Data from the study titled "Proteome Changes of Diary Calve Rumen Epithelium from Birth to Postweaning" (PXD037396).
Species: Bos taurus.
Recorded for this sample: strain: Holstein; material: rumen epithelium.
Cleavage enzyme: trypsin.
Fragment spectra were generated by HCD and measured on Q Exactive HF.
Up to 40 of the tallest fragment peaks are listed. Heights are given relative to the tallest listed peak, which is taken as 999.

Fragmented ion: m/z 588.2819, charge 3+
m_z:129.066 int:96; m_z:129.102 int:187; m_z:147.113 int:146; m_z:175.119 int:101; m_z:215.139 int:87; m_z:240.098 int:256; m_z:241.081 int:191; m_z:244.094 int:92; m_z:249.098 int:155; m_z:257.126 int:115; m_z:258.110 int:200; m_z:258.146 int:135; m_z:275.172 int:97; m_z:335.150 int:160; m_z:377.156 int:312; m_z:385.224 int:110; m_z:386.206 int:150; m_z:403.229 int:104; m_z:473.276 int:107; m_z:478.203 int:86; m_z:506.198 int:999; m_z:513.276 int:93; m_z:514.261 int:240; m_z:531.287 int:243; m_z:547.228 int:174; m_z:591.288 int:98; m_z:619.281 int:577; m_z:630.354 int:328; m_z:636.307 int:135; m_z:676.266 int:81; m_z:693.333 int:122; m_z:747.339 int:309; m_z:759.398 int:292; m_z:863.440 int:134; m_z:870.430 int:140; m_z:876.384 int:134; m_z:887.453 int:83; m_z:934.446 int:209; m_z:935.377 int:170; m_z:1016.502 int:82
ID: [-17.0265]-QHQELQEQEVQQQK (confidence 99%)
Formula: C73H115N23O28
Precursor error: -2.4 ppm
Bond coverage: 12 of 13
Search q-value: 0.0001
From protein: IVL protein (IVL, A6QNU2)
Protein positions: 301-314
Observed mass: 1761.824 Da
Interpreted peaks:
129.10 → y1-H2O
147.11 → y1
240.10 → internal-QE-H2O
249.10 → b2
257.13 → internal-QQ
258.11 → internal-QE
258.15 → y2-NH3
275.17 → y2
377.16 → b3
386.21 → y3-NH3
403.23 → y3
478.20 → a4
506.20 → b4
513.28 → y4-H2O
514.26 → y4-NH3
531.29 → y4
591.29 → a5
619.28 → b5
630.35 → y5
747.34 → b6
759.40 → y6
870.43 → y7-NH3
876.38 → b7
887.45 → y7
1016.50 → y8